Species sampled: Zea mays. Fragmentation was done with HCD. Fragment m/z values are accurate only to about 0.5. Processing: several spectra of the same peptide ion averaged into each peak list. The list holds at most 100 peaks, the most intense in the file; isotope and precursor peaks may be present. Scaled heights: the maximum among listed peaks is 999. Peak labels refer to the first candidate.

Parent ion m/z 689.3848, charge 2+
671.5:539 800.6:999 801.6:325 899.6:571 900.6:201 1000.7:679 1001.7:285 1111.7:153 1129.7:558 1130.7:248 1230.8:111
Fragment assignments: y_6 at 671.5; y_7 +E at 800.6; y_8 +V at 899.6; y_9 +T at 1000.7; y_10 +E at 1129.7; y_11 +T at 1230.8; y_10-H2O at 1111.7; y_7 M+1 at 801.6; y_8 M+1 at 900.6; y_9 M+1 at 1001.7; y_10 M+1 at 1130.7
Candidates: {"FTETVELQIGLK": 0.99}
Theoretical neutral mass: 1376.7551 Da | Share of listed intensity explained: 100% | Bonds covered: 6 of 11 | Order not shown by the fragments: L7-K12